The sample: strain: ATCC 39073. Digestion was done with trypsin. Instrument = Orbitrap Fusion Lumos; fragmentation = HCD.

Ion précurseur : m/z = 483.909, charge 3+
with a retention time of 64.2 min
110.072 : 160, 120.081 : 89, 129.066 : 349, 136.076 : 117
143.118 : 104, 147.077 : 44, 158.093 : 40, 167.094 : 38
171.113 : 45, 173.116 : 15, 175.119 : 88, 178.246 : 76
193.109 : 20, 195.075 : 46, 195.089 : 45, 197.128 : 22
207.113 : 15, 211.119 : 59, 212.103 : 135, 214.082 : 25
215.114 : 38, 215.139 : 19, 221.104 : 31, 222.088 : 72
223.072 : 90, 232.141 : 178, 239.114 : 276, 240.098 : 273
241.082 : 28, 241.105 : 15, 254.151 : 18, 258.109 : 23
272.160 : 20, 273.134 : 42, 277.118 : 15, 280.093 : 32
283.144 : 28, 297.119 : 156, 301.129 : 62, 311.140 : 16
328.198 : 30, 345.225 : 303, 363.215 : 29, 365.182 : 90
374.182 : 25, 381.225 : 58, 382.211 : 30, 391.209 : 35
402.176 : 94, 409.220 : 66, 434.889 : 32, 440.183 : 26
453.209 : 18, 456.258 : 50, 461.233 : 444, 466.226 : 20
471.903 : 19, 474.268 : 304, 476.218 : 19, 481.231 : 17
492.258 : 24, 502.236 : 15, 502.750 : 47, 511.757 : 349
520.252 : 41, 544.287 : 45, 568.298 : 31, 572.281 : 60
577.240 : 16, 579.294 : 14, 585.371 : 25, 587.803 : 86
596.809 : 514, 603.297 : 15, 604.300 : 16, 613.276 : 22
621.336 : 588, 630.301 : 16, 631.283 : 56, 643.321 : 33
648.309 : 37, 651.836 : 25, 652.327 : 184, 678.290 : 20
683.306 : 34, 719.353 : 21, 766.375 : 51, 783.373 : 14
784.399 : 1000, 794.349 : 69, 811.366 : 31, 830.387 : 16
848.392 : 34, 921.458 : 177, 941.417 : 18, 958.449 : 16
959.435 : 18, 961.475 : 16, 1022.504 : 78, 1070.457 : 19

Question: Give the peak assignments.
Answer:
175.119	y1
232.141	y2
345.225	y3
173.116	y3++
474.268	y4
621.336	y5
784.399	y6
921.458	y7
461.233	y7++
1022.504	y8
511.757	y8++
568.298	y9++
596.809	y10++
258.109	b2
158.093	y1-NH3
215.114	y2-NH3
328.198	y3-NH3
456.258	y4-H2O
502.750	y8-H2O++
587.803	y10-H2O++
651.836	y11-H2O++
652.327	y11-NH3++
240.098	b2-H2O
241.082	b2-NH3
297.119	b3-H2O
648.309	b6-H2O
811.366	b7-H2O
958.449	b8-H2O
959.435	b8-NH3
143.118	internal GL-CO
171.113	internal GL
197.128	internal LT-H2O
211.119	internal TH-CO
215.139	internal LT
221.104	internal TH-H2O
239.114	internal TH
254.151	internal GLT-H2O
272.160	internal GLT
273.134	internal HY-CO
277.118	internal FE
283.144	internal YF-CO
301.129	internal HY
311.140	internal YF
402.176	internal THY
409.220	internal GLTH
440.183	internal YFE
577.240	internal HYFE
110.072	Imm-H
120.081	Imm-F
136.076	Imm-Y

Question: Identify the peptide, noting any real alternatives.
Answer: EQGLTHYFEIGR, confident, 99%

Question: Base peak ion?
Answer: m/z 784.399 = y6; the last 6 residues (YFEIGR), charge 1+.

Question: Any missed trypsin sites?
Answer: Zero missed sites.